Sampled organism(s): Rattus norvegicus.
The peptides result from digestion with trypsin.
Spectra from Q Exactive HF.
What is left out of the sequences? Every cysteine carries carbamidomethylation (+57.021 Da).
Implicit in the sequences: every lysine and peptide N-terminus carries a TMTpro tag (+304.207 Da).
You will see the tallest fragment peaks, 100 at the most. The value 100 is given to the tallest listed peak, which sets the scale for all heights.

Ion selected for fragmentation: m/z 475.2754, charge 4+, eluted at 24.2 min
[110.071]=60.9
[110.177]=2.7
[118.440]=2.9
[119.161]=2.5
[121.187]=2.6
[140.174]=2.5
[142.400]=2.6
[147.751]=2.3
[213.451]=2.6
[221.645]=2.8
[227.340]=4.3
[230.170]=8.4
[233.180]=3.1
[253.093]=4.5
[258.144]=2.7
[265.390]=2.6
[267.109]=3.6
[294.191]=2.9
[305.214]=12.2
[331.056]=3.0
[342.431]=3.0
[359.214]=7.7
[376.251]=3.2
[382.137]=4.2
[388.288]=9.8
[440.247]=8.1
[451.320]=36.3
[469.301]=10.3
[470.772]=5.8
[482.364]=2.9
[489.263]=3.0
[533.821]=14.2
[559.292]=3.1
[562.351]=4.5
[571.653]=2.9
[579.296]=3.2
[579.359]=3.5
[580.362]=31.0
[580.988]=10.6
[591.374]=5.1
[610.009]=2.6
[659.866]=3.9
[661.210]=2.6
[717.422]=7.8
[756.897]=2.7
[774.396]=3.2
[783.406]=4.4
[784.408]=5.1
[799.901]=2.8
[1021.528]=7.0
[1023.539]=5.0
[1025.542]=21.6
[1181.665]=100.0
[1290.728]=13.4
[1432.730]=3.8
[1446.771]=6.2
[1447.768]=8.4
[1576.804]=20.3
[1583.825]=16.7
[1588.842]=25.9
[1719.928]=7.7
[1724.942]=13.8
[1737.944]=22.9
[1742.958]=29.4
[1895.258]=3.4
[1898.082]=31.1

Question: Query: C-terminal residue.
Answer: Lysine, i.e. K.

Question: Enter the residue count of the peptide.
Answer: Residue count: 8.

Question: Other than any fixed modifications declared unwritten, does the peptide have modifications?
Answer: None to report.

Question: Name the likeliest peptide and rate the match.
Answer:
1) AKEEDHEK | 0.99

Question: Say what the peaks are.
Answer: 451.320 -> y1, 580.362 -> y2, 717.422 -> y3, 359.214 -> y3^2, 376.251 -> b1, 469.301 -> b3^2, 533.821 -> b4^2, 1181.665 -> b5, 659.866 -> b6^2, 440.247 -> b6^3, 1447.768 -> b7, 562.351 -> y2-H2O, 470.772 -> precursor-H2O^4, 1898.082 -> precursor, 253.093 -> DH internal, 267.109 -> HE internal, 382.137 -> EDH internal, 110.071 -> immonium H, 305.214 -> cleaved tag

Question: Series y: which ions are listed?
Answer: y1, y2 and y3.

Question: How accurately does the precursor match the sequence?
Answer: The calculated m/z is 475.2754, so the error is -0.1 ppm.

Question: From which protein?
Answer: Calpastatin (Cast, P27321), residues 467 to 474.

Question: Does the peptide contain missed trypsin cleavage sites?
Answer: The missed-cleavage count is 1, with no cut after K2.